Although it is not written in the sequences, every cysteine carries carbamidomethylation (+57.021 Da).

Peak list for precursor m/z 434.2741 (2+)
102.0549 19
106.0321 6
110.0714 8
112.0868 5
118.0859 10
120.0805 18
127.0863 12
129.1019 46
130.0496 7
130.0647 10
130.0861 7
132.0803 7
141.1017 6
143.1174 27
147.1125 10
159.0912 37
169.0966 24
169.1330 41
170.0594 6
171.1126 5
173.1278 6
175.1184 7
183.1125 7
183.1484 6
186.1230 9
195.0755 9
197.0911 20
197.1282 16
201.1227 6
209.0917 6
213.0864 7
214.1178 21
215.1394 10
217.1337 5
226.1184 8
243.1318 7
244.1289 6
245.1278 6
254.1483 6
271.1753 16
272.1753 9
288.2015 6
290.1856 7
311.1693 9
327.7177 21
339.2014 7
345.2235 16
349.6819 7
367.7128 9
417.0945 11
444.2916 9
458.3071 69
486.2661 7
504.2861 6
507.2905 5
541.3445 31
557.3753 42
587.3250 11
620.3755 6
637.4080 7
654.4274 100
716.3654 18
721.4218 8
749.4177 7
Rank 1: VNPVGLRI (confidence 95%)
Elemental formula: C39H70N12O10
Precursor error: -0.2 ppm
From protein: Small ribosomal subunit protein uS3 (rpsC, P21465)
Taxon: Bacillus subtilis
Peak annotations:
immonium R-NH3 112.0868
a2 186.1230
b2-NH3 197.0911
b2 214.1178
internal-PVG 254.1483
y2-NH3 271.1753
y2 288.2015
b3 311.1693
y6++ 327.7177
y4 458.3071
y5 557.3753
y6 654.4274

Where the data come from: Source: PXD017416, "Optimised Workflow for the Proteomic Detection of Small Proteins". Biological source: Bacillus subtilis subsp. subtilis str. 168. Experimental condition: strain: 168 trp+; material: cells (intracellular proteins); extract: Lys-C digest; method: Q Exactive, HCD. Fragmentation | HCD.